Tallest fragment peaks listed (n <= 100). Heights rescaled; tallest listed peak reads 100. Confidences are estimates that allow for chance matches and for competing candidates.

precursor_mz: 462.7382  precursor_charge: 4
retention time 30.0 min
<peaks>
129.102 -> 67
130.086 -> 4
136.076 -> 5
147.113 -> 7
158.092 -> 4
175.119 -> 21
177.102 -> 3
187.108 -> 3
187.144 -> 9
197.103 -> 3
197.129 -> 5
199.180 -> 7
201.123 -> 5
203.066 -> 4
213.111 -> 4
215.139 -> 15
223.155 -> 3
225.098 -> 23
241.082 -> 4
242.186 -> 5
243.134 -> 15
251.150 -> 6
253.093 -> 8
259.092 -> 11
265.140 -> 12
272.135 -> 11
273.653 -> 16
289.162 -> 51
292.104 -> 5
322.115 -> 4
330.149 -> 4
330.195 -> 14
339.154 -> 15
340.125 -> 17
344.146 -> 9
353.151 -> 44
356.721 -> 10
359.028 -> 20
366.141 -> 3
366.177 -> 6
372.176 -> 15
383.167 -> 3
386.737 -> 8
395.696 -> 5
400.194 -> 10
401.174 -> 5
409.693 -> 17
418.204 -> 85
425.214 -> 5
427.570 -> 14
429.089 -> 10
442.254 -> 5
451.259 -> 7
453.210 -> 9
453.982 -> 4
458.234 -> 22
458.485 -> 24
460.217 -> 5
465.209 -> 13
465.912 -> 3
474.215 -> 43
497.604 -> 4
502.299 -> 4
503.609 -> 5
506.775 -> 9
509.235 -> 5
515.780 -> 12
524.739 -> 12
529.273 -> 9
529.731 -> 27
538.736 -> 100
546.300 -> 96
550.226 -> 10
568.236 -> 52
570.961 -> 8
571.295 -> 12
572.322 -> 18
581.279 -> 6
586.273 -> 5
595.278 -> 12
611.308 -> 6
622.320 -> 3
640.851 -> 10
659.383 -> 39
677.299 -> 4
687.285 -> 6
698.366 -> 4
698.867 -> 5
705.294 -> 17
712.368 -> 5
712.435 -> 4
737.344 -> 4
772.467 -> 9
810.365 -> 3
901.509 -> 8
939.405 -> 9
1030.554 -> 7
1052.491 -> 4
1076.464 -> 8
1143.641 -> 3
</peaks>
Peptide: (+42.01)-MNWGKRM(+15.99)NIEEIIR
ID confidence: about even
Also possible: (+42.01)-M(+15.99)NWGKRMNIEEIIR, less likely
Too few site-determining ions to place the modification firmly.
Measured neutral mass: 1846.924 Da
Peak labels under the best match: 175.119 [y1], 659.383 [y5], 330.195 [y5(2+)], 772.467 [y6], 386.737 [y6(2+)], 330.149 [b5(2+)], 1076.464 [b8], 538.736 [b8(2+)], 595.278 [b9(2+)], 158.092 [y1-NH3], 529.731 [b8-H2O(2+)], 586.273 [b9-H2O(2+)], 458.234 [parent-H2O(4+)], 458.485 [parent-NH3(4+)], 372.176 [internal-IEE]

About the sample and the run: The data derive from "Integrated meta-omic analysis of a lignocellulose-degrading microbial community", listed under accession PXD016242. The sample: organism: SEM1b microbial consortium (Ruminiclostridium thermocellum, Coprothermobacter proteolyticus, Methanothermobacter thermautotrophicus and others); material: cells from culture; medium: spruce cellulose medium; time: 23 h. Proteolysis: trypsin. Instrument: Q Exactive; fragmentation: HCD.